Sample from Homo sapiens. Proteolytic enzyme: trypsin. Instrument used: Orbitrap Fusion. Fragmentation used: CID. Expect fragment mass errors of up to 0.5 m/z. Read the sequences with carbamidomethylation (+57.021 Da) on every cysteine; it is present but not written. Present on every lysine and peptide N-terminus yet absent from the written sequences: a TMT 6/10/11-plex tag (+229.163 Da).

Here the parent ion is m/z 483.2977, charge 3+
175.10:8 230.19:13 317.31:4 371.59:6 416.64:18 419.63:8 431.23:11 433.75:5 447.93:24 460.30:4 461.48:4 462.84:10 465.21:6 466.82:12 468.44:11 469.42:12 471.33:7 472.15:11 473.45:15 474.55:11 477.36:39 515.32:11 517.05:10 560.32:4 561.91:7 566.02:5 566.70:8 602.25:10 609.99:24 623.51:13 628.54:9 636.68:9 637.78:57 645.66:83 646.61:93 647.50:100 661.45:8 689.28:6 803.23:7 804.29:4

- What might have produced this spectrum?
  - SVWSNLKR (fairly confident)

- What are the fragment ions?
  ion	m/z
y3	645.66
b7++	637.78
precursor-H2O+++	477.36
y6++	517.05
y3-NH3 or b7-H2O++	628.54
y7++	566.70
y1	175.10
b1	317.31

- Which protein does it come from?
  Small ribosomal subunit protein uS5m (MRPS5, P82675), residues 420 to 427.

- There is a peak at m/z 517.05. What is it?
  At m/z 517.05: y6++, corresponding to the last 6 residues (WSNLKR), charge 2+.

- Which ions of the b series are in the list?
  b1 and b7.